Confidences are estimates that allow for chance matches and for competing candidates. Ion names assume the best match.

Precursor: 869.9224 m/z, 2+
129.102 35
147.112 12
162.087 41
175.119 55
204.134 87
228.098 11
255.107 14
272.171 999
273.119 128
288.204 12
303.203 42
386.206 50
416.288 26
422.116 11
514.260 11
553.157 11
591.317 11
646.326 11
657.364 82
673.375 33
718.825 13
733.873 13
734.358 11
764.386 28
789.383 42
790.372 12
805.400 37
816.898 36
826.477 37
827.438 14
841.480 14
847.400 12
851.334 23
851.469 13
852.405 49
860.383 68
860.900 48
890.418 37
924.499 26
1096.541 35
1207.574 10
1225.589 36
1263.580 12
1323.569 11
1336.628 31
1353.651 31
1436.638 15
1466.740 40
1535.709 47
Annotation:
147.112,y1
204.134,y2
303.203,y3
416.288,y4
673.375,y6
924.499,y8
1096.541,y10
1225.589,y11
1353.651,y12
1466.740,y13
733.873,y13^2
273.119,b2
386.206,b3
514.260,b4
1323.569,b11
1436.638,b12
718.825,b12^2
1535.709,b13
129.102,y1-18
1207.574,y11-18
1336.628,y12-17
789.383,y14-17^2
255.107,b2-18
860.900,precursor-18^2
Peptide call: (cam)-SQLQEGDNHQELVGK (prob. 70%)
Precursor neutral mass: 1737.830 Da

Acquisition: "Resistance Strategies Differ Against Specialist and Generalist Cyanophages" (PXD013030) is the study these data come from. Sample conditions: organism: Synechococcus; treatment: cyanophage infection. The protease used was trypsin. Instrument = Q Exactive; fragmentation = HCD.